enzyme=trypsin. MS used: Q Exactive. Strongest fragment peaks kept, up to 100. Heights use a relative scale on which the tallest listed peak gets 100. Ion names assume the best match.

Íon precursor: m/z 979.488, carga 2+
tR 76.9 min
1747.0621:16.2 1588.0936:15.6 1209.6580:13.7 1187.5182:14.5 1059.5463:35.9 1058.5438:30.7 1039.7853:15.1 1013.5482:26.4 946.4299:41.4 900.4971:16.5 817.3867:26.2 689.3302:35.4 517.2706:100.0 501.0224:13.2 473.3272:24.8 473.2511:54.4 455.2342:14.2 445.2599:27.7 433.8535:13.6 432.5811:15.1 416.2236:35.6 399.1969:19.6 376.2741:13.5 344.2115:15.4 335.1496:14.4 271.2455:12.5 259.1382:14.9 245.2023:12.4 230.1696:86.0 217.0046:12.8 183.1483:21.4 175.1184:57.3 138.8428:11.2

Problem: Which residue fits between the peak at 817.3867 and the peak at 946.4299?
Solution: Observed difference: 129.0432. Matching residue: glutamate (E). Residue mass: 129.0426.

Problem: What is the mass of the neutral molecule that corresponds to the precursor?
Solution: The calculation (m/z − 1.00728) × 2 returns 1956.961 Da.

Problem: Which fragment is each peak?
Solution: 517.2706: y5 | 230.1696: whole tag | 175.1184: y1 | 473.2511: b2 | 946.4299: b6 | 416.2236: y4 | 689.3302: b4 | 445.2599: a2 | 817.3867: b5 | 399.1969: y4-NH3 | 344.2115: b1

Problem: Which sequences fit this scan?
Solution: (tmt)-NESEQEPLLGDTPGSR
Confidence in the match: 99%